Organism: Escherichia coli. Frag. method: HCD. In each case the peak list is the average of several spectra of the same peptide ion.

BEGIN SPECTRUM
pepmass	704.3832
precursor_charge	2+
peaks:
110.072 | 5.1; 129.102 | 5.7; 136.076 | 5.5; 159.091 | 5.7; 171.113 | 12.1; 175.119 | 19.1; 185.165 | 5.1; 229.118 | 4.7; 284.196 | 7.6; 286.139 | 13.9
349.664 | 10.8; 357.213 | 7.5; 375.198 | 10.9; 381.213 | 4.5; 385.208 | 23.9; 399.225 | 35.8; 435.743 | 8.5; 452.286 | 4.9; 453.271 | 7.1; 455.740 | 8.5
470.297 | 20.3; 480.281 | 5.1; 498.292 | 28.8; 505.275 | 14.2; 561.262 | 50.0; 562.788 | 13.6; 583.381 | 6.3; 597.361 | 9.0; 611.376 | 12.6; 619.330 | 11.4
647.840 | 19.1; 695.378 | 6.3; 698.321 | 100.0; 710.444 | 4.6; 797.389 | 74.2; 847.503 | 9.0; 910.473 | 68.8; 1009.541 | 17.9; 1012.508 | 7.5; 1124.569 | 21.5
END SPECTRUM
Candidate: LGLDVLVHGEAER
Probability: 99%
Close rivals: nothing close
PTMs: none
Formula: C61H102N18O20
Explained intensity: 91%
Bonds covered: 10 of 12
Protein: 5-methyltetrahydropteroyltriglutamate--homocysteine methyltransferase (metE, P25665)
Ions assigned: 175.119 (y1) | 375.198 (y3) | 561.262 (y5) | 698.321 (y6) | 349.664 (y6 2+) | 797.389 (y7) | 910.473 (y8) | 455.740 (y8 2+) | 1009.541 (y9) | 505.275 (y9 2+) | 1124.569 (y10) | 562.788 (y10 2+) | 619.330 (y11 2+) | 647.840 (y12 2+) | 171.113 (b2) | 284.196 (b3) | 399.225 (b4) | 498.292 (b5) | 611.376 (b6) | 710.444 (b7) | 847.503 (b8) | 381.213 (b4-H2O) | 480.281 (b5-H2O) | 470.297 (a5) | 583.381 (a6) | 695.378 (precursor-H2O 2+) | 229.118 (internal LD) | 286.139 (internal GLD) | 385.208 (internal GLDV) | 110.072 (imm(H))